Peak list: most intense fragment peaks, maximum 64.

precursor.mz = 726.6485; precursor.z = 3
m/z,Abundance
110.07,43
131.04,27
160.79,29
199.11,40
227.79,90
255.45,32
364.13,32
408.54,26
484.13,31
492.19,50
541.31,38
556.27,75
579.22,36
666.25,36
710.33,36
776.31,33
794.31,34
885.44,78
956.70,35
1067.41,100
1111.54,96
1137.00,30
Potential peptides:
1. (-17.03)-QDHQSSQSGEPESQEKEHK	strong
Monoisotopic mass: 2176.9257 Da | Matched intensity: 63% | Source protein: Pre-mRNA-splicing factor 38B (Prpf38b, Q80SY5) | Protein's organism: Mus musculus
Annotation: y(4) (541.31), y(7) (885.44), y(9) (1111.54), y(9)++ (556.27), b(3) (364.13), b(4) (492.19), b(5) (579.22), b(6) (666.25), b(7) (794.31), b(10) (1067.41), b(7)-H2O (776.31), H immonium (110.07)

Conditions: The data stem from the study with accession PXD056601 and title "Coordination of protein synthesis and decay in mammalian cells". Taxonomy: Mus musculus. The protease here was trypsin. MS instrument: Orbitrap Exploris 480 | fragmentation: HCD.